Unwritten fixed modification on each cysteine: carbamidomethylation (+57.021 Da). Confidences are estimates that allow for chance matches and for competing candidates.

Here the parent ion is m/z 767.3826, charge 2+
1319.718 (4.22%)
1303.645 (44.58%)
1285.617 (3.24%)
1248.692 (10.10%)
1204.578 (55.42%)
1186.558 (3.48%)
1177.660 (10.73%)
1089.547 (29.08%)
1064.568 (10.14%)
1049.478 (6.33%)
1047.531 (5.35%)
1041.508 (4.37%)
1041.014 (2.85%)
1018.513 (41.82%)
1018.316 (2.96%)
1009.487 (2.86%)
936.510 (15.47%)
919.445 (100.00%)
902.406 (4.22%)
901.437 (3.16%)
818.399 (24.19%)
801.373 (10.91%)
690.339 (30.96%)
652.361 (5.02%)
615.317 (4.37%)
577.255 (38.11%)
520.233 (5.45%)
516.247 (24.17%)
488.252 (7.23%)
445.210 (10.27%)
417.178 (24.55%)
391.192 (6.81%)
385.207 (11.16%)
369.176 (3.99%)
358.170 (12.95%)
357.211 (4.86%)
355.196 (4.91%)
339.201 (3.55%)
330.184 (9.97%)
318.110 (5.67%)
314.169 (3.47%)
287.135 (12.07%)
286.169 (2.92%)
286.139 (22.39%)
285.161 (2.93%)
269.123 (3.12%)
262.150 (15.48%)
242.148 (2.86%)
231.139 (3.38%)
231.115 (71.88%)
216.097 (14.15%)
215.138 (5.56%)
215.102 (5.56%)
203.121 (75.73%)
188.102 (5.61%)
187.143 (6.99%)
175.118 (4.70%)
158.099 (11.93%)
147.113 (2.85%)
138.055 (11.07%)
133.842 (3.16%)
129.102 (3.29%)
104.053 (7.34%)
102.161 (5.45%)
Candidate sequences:
- MVVDAVTQLGEESR (confidence 0.99)
Molecular formula: C63H108N18O24S
Calculated monoisotopic mass: 1532.7505 Da
Mass error: +0.1 ppm
Share of listed intensity explained: 73%
Bonds covered: 12 of 13
Observed mass: 1532.751 Da
Ion assignments: y8 (919.445), a2 (203.121), b2 (231.115), y11 (1204.578), y12 (1303.645), y9 (1018.513), y5 (577.255), y6 (690.339), y10 (1089.547), y7 (818.399), b5 (516.247), int(VDA) (286.139), y2 (262.150), int(VVDA) (385.207), y7-NH3 (801.373), b4 (445.210), b3 (330.184), immonium M (104.053), a5 (488.252), y3 (391.192), int(VD) (215.102), y4 (520.233), y1 (175.118), b6 (615.317), y11-H2O (1186.558), int(VVD) (314.169), y8-H2O (901.437), int(QL) (242.148)
Probable second peptide in the scan: NTAALQGNITFSVAK, charge 2, m/z 767.91; its peaks: y1 (147.113), b2 (216.097), b3 (287.135), b4 (358.170), y6 (652.361), y9 (936.510), y10 (1064.568), y11 (1177.660), y12 (1248.692)

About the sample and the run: The material is from Marchantia polymorpha. The sample was digested using trypsin. Which instrument and fragmentation? Q Exactive Plus and HCD.